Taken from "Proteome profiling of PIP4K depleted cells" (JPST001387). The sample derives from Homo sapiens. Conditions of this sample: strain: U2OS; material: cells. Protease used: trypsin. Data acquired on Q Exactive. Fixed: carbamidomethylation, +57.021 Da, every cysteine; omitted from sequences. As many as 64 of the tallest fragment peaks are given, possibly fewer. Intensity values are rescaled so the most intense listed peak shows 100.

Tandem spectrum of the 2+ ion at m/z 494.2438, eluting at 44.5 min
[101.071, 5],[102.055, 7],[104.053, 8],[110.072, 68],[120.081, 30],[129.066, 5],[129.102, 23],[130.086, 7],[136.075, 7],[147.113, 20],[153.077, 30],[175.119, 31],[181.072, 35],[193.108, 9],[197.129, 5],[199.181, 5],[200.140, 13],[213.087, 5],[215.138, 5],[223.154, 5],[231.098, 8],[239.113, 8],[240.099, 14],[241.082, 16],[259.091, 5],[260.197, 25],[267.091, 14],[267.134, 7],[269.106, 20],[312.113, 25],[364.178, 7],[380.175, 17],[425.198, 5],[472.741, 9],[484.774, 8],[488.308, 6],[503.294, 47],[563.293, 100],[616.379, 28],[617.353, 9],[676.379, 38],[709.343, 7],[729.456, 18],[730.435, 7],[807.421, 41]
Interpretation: (carb)-HMLPSGFR, probability 85% or something else, probability 15%
PTMs: carbamylation on the N-terminus
Theoretical neutral mass: 986.4756 Da
Error: -2.6 ppm
Explained intensity: 51%
Cleavages seen: 4 of 7
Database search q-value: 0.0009
Observed mass: 986.473 Da
Fragment assignments: 104.053 [immonium M] | 110.072 [immonium H] | 120.081 [immonium F] | 153.077 [a1+] | 175.119 [y1+] | 181.072 [b1+] | 312.113 [b2+] | 425.198 [b3+] | 563.293 [y5+] | 676.379 [y6+] | 807.421 [y7+]